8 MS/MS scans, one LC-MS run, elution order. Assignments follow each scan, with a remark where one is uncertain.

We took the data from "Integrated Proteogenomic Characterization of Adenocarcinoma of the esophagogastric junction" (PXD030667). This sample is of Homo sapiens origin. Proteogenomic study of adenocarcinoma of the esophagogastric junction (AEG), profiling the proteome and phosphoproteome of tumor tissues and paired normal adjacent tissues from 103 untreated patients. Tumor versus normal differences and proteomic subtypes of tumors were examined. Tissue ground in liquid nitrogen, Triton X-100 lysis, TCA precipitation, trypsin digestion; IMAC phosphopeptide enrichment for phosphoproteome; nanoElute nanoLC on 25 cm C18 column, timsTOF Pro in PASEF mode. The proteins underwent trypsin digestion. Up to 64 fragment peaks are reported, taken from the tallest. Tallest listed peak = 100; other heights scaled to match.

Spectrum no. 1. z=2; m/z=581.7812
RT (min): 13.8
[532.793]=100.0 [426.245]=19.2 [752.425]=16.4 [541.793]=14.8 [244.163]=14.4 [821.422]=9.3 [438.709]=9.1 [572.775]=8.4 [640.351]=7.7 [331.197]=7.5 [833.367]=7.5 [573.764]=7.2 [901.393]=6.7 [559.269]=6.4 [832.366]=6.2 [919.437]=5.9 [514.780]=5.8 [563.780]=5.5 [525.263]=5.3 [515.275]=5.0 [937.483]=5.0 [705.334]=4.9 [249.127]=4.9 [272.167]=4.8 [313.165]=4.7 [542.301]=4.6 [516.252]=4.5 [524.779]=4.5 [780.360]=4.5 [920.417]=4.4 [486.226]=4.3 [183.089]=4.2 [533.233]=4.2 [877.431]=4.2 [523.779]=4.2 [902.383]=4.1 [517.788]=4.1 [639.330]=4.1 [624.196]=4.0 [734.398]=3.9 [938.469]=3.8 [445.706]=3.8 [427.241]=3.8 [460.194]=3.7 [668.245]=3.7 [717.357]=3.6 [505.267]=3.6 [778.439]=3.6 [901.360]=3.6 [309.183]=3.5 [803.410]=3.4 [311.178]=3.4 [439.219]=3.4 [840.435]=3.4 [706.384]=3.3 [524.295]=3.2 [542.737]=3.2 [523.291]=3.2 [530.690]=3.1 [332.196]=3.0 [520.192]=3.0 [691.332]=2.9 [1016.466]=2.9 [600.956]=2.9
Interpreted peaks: prec-H3PO4++ 532.793, b4-H3PO4 426.245, y7 752.425, y2 244.163, b8-H3PO4 821.422, prec-H2O++ 572.775, y3 331.197, b8-H2O 901.393, b7 832.366, y8 919.437, y5-NH3 525.263, b3-H3PO4 313.165, y5 542.301, b8-NH3 902.383, b7-H3PO4 734.398, b5-H3PO4 523.291, b9 1016.466
Sequence: RSS(ph)LPPNSPK
Confidence in the match: 0.80
Other candidates: RS(ph)SLPPNSPK - 0.15
The site of the modification is ambiguous.

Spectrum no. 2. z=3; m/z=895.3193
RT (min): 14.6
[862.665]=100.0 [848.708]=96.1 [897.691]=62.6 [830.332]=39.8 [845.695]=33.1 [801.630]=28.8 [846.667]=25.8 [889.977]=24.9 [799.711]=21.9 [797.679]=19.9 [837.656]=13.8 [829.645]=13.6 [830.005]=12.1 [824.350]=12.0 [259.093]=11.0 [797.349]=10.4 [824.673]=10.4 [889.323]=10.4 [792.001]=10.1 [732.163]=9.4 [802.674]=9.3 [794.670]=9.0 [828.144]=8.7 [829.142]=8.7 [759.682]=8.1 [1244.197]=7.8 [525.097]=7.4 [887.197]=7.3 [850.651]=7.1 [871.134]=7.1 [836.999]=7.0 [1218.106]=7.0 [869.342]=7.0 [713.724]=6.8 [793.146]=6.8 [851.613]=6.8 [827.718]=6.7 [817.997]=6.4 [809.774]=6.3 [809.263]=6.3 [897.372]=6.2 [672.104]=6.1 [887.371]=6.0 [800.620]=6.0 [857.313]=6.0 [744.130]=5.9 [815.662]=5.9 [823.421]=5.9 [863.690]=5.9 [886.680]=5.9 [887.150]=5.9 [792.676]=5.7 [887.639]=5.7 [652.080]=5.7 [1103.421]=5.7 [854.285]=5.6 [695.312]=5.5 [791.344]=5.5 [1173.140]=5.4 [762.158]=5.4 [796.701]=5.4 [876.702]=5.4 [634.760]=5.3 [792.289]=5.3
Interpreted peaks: prec-H3PO4+++ 862.665, b7 824.350, prec-H2O+++ 889.323, y12++ 809.263, b6 695.312
Sequence: KSS(ph)PSKENESS(ph)DS(ph)EEEVS(ph)RPR
Confidence in the match: 0.10
Other candidates: KSS(ph)PSKENES(ph)S(ph)DSEEEVS(ph)RPR - 0.05; KSS(ph)PSKENES(ph)SDS(ph)EEEVS(ph)RPR - 0.05; KSS(ph)PSKENES(ph)S(ph)DS(ph)EEEVSRPR - 0.05
The site of the modification is ambiguous.

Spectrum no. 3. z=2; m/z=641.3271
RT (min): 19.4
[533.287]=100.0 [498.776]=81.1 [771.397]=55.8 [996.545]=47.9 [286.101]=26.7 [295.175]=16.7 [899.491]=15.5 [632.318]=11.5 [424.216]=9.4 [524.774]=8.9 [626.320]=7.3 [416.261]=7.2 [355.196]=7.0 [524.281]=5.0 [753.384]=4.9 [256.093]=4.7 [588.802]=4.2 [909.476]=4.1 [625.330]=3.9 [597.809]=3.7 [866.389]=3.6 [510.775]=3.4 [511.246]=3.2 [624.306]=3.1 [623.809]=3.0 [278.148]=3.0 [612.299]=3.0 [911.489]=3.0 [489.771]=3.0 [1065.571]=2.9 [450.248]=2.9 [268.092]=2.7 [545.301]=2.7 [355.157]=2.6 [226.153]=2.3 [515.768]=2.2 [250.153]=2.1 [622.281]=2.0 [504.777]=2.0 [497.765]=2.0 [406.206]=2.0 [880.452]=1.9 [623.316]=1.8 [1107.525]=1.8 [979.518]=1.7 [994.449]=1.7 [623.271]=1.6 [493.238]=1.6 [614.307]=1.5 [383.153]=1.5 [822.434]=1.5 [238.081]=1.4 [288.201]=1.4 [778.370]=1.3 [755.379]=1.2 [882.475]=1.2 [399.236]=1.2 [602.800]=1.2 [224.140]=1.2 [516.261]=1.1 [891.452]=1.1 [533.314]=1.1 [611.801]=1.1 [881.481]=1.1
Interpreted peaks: y9++ 533.287, y8++ 498.776, y6 771.397, y8 996.545, b3 286.101, internal S(-h2o)PK 295.175, y7 899.491, prec-H2O++ 632.318, internal ES(-h2o)PK 424.216, y9-NH3++ 524.774, y3 416.261, internal PKE 355.196, y9-H2O++ 524.281, y6-H2O 753.384, y10-H2O++ 588.802, y5-NH3 625.330, y10++ 597.809, b8 866.389, b5 511.246, y8-H2O++ 489.771, y9 1065.571, y7++ 450.248, b3-H2O 268.092, y4 545.301, a4 355.157, internal PK 226.153, b6-H2O 622.281, b10 1107.525, y8-NH3 979.518, b9 994.449, b6-NH3 623.271, b5-H2O 493.238, b4 383.153, y2 288.201, y7-NH3 882.475, y3-NH3 399.236, y7-H2O 881.481
Sequence: SES(-h2o)PKEPEQLR
Confidence in the match: 0.90
Mods: dehydration on S3
Calculated mass: 1280.6361 Da
Cleavages seen: 9 of 10

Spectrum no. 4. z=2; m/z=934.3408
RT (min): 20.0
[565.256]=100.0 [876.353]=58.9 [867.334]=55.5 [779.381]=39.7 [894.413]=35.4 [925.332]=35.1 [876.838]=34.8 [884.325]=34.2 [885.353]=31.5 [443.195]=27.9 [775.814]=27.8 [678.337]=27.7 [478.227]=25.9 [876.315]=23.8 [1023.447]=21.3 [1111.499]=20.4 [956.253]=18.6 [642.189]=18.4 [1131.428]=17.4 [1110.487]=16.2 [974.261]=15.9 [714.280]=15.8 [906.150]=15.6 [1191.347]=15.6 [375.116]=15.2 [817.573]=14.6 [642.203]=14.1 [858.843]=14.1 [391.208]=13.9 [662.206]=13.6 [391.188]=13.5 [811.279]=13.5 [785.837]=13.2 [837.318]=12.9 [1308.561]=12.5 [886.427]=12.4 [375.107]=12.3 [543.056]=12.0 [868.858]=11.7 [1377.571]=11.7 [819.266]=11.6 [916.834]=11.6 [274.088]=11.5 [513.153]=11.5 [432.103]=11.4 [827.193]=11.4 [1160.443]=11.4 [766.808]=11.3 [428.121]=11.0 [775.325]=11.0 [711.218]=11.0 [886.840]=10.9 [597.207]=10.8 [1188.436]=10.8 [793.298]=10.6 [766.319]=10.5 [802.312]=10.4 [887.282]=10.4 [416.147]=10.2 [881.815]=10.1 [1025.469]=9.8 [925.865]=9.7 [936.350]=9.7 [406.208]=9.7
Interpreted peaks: y5 565.256, y7 779.381, y8 894.413, prec-H2O++ 925.332, prec-H3PO4++ 885.353, y6 678.337, y4 478.227, y9 1023.447, y10 iso1 1111.499, b9-H2O 956.253, y10 1110.487, b9 974.261, b4 375.116, y3 391.188, y12-H3PO4 1308.561, b8-H2O 827.193, y16-H2O++ 881.815
Sequence: SDGDSS(ph)ESEDTLSSSER
Confidence in the match: 0.80
Other candidates: SDGDS(ph)SESEDTLSSSER - 0.20
The site of the modification is ambiguous.

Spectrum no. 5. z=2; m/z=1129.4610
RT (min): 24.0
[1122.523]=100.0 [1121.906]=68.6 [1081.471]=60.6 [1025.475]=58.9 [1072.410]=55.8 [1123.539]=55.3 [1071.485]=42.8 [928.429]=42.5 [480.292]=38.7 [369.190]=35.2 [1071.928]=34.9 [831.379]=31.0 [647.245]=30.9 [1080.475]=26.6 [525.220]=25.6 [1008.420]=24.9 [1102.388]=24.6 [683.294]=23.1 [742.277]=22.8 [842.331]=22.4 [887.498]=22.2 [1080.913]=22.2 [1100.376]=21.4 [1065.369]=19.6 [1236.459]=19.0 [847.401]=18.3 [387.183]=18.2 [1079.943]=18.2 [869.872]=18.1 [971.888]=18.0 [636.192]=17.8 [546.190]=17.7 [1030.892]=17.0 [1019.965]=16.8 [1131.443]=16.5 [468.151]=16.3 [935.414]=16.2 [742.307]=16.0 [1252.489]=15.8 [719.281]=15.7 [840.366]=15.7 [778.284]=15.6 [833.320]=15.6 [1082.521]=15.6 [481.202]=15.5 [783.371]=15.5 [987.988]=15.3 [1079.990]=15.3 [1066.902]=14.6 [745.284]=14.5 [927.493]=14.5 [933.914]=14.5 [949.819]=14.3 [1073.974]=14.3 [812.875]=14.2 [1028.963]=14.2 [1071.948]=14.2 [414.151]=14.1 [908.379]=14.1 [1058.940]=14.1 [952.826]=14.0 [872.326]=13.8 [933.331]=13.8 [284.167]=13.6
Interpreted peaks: y10 1122.523, y9 1025.475, y8 928.429, y4 480.292, y7 831.379, prec-H3PO4++ 1080.475, b8-H2O 742.277, b6 546.190, y9-H3PO4 927.493, y17++ 933.914, y2 284.167
Sequence: SGC(cam)SGPVDSEC(cam)PPPPSS(ph)PVHK
Confidence in the match: 0.75

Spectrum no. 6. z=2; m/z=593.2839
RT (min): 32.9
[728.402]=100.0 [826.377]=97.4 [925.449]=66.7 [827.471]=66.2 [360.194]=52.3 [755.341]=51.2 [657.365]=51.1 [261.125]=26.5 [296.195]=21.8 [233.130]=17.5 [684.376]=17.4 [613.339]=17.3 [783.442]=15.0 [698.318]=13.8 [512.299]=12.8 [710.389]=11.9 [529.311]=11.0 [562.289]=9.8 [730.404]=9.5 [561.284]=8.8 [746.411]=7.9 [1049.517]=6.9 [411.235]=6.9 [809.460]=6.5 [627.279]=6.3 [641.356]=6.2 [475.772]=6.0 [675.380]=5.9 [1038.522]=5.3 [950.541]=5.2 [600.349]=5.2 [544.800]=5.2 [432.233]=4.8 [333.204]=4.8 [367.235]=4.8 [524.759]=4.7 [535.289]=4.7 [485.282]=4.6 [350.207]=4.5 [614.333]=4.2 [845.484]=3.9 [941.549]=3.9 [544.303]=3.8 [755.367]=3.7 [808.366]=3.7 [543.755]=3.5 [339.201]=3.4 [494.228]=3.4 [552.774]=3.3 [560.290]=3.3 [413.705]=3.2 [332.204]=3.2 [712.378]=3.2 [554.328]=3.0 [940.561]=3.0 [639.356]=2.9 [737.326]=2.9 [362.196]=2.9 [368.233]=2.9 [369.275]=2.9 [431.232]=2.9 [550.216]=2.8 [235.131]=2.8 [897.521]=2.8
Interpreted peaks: y8-H3PO4 728.402, y8 826.377, y9 925.449, y9-H3PO4 827.471, b3 360.194, y7 755.341, y7-H3PO4 657.365, b2 261.125, b3-CH4SO 296.195, a2 233.130, y6 698.318, y5-H3PO4 529.311, prec-CH4SO++ 561.284, y5 627.279, y10 1038.522, y6-H3PO4 600.349, prec-H3PO4++ 544.303, y8-H2O 808.366, a3 332.204, y10-H3PO4 940.561, y7-H2O 737.326, b4 431.232
Sequence: M(ox)LVAGATS(ph)IAR
Confidence in the match: 0.75
Other candidates: M(ox)LVAGAT(ph)SIAR - 0.20
The site of the modification is ambiguous.

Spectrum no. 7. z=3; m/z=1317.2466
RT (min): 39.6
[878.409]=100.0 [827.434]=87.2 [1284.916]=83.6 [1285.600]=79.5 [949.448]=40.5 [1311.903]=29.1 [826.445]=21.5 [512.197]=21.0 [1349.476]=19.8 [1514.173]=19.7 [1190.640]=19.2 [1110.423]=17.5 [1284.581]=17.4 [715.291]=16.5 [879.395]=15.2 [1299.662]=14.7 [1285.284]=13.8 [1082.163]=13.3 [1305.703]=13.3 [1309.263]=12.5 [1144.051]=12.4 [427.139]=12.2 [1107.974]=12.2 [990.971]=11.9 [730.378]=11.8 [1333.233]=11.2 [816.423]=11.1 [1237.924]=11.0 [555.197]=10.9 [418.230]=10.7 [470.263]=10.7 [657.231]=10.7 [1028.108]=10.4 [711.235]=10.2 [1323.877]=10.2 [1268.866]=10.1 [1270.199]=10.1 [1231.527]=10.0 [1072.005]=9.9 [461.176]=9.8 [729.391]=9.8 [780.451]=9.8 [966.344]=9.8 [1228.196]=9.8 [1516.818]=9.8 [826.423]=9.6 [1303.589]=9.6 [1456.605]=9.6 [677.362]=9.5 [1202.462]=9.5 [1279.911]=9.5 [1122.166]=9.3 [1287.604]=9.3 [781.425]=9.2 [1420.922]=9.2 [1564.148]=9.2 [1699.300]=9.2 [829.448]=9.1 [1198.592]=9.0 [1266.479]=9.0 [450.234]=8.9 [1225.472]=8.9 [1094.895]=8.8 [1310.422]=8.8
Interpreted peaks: no ion series assigned
Sequence: unassigned

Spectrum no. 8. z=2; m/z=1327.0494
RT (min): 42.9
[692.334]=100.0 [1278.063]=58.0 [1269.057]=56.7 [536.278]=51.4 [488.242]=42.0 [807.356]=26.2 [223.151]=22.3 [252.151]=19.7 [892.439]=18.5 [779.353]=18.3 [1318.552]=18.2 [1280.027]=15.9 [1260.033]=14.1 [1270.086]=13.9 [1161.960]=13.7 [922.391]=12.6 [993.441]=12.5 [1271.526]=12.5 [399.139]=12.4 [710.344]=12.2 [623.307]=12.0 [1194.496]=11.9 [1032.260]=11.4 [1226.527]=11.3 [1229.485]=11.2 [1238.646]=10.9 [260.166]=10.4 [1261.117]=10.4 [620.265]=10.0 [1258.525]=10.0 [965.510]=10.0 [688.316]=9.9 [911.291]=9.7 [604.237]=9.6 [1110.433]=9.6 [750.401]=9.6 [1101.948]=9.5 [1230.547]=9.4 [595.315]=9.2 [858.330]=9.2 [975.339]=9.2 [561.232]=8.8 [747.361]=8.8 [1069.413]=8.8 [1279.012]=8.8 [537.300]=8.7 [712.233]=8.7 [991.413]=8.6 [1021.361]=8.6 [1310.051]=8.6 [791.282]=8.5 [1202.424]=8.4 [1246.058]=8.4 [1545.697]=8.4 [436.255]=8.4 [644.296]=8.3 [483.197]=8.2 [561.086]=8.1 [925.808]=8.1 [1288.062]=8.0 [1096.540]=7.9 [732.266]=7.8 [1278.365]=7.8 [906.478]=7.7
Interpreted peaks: y6 692.334, prec-H3PO4++ 1278.063, b5 536.278, y4 488.242, y7 807.356, a2 223.151, b9-H3PO4 892.439, b8-H3PO4 779.353, prec-NH3++ 1318.552, y8 922.391, y9 993.441, b7 710.344, b6 623.307, y25++ 1258.525, a6 595.315
Sequence: HIGLDSSS(ph)IGSGPGDAEADDGFPESR
Confidence in the match: 0.55
Other candidates: HIGLDSSSIGS(ph)GPGDAEADDGFPESR - 0.35
The site of the modification is ambiguous.